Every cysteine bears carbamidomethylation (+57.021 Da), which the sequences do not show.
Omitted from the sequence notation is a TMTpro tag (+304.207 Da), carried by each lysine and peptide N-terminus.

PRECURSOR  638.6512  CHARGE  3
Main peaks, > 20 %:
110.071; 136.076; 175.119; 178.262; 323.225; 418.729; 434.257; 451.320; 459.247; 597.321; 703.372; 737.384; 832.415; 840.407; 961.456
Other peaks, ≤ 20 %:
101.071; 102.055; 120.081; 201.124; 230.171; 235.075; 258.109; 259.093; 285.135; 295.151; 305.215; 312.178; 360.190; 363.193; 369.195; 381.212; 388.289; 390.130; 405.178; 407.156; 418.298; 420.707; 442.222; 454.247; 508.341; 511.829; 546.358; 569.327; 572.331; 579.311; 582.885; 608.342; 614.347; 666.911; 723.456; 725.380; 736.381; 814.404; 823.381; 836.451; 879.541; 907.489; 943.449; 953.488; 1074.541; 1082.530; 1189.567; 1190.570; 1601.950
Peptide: EYQDIEEMIFHR [very high]
PTMs: only the fixed ones; Precursor mass error: +0.2 ppm; Intensity explained: 62%; Source protein: Amine oxidase [copper-containing] 3 (Aoc3, O70423); Residues: 175-186; Neutral mass: 1912.932 Da; Residues whose order the peaks leave open: none
Peaks accounted for: 101.071: Q immonium; 102.055: E immonium; 110.071: H immonium; 120.081: F immonium; 136.076: Y immonium; 175.119: y1+; 259.093: EE internal; 285.135: FH internal; 295.151: y2-NH3+; 305.215: cleaved tag; 312.178: y2+; 390.130: EEM internal; 407.156: YQD internal; 434.257: b1+; 442.222: y3-NH3+; 459.247: y3+; 569.327: a2+; 572.331: y4+; 579.311: b2-H2O+; 597.321: b2+; 703.372: y5+; 725.380: b3+; 814.404: y6-H2O+; 823.381: b4-NH3+; 832.415: y6+; 840.407: b4+; 943.449: y7-H2O+; 953.488: b5+; 961.456: y7+; 1074.541: y8+; 1082.530: b6+; 1189.567: y9+; 1190.570: y9+ isotope

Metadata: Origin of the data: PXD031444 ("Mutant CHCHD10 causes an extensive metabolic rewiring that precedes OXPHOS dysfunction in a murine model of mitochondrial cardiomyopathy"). The sample is from Mus musculus. Experimental condition: material: heart. The peptides come from proteins digested with trypsin. Mass spectrometer Orbitrap Fusion Lumos, fragmentation HCD.